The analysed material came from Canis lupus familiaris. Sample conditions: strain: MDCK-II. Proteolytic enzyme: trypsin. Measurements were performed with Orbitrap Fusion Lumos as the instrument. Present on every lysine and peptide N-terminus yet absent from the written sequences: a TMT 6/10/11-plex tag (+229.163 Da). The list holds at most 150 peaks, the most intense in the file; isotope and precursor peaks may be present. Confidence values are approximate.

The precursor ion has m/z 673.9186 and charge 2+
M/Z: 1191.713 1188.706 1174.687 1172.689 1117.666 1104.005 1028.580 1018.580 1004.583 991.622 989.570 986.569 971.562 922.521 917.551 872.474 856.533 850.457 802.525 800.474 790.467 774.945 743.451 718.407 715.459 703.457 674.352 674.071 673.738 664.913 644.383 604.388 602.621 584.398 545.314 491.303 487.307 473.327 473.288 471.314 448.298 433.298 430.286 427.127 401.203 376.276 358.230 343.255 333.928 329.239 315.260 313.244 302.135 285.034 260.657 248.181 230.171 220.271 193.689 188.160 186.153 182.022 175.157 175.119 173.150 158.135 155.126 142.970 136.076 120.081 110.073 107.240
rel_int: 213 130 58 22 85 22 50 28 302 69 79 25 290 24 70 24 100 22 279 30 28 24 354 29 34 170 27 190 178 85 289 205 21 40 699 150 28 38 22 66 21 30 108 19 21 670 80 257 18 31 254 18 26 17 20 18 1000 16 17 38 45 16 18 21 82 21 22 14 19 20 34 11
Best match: LSELAVEK (moderate, 70%)
Measured neutral mass: 1345.823 Da
Peaks accounted for: 230.171 tag ion | 315.260 a(1) | 343.255 b(1) | 376.276 y(1) | 401.203 int. SELA | 430.286 b(2) | 487.307 y(2)-H2O | 604.388 y(3) | 664.913 precursor-H2O²⁺ | 715.459 a(5) | 743.451 b(5) | 917.551 y(6) | 971.562 b(7) | 986.569 y(7)-H2O | 1004.583 y(7)